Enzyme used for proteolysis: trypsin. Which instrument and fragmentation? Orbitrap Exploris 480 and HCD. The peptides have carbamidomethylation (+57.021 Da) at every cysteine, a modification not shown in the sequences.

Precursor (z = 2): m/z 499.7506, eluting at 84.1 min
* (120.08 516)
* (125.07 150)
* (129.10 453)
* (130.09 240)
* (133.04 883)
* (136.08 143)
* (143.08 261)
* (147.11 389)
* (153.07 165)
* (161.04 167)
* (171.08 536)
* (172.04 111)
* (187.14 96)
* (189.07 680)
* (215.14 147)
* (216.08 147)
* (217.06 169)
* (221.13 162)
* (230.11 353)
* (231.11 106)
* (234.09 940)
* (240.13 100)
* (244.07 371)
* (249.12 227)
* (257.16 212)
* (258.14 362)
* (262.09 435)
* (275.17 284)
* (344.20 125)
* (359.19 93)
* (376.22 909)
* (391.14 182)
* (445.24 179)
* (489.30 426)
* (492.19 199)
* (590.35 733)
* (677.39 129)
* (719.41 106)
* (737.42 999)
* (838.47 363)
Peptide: CTFTITQK
Confidence: high
PTMs: only the fixed ones
Calculated monoisotopic mass: 997.4903 Da
Precursor error: -3.6 ppm
Matched intensity: 77%
Bonds covered: 7 of 7
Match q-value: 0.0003
Residues the ladder does not order: none
Peak labels: 120.08 F immonium, 129.10 y1-H2O, 130.09 y1-NH3, 133.04 a1, 147.11 y1, 187.14 internal TI-CO, 215.14 internal TI, 221.13 internal TF-CO, 230.11 internal TQ, 231.11 internal TF-H2O, 234.09 a2, 244.07 b2-H2O, 249.12 internal TF, 257.16 y2-H2O, 258.14 y2-NH3, 262.09 b2, 275.17 y2, 359.19 y3-NH3, 376.22 y3, 391.14 b3-H2O, 489.30 y4, 492.19 b4-H2O, 590.35 y5, 719.41 y6-H2O, 737.42 y6, 838.47 y7